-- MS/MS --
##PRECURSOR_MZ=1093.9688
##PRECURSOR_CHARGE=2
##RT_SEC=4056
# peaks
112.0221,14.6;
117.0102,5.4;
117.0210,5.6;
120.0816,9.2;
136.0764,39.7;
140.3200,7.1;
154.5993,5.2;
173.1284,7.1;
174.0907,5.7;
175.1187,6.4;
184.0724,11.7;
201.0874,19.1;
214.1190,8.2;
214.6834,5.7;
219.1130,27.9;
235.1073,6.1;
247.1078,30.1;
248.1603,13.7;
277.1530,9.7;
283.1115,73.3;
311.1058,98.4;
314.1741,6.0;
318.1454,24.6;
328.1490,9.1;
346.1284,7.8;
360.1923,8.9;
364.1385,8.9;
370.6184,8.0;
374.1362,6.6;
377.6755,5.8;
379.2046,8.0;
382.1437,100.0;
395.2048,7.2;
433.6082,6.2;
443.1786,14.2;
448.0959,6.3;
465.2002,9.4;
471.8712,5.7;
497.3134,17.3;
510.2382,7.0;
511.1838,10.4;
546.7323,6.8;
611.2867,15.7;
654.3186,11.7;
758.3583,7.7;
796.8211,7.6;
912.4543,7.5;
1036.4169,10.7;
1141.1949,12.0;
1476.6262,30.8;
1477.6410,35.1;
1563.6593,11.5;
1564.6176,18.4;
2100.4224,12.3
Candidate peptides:
1) M(+15.99)YAELSPETDEFFTMMTK: 99%
Modifications: oxidation on M1
Elemental formula: C96H143N19O33S3
Precursor mass error: -1.2 ppm
Bonds covered: 10 of 17
Assignments:
immonium F: 120.0816
immonium Y: 136.0764
int(AE): 201.0874
int(YA): 235.1073
b2-CH4SO: 247.1078
y2: 248.1603
a2: 283.1115
b2: 311.1058
b3-CH4SO: 318.1454
int(PET): 328.1490
b3-H2O: 364.1385
y3: 379.2046
b3: 382.1437
int(PETD): 443.1786
y4: 510.2382
b4: 511.1838
y5: 611.2867
y6: 758.3583
y12: 1476.6262
y12 isotope: 1477.6410
y13: 1563.6593

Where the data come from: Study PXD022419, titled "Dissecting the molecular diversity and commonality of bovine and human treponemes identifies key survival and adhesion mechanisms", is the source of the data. Recorded for this sample: organism: Treponema pedis; material: cell pellet. Digestion protease: trypsin. What were the spectra measured on? Q Exactive.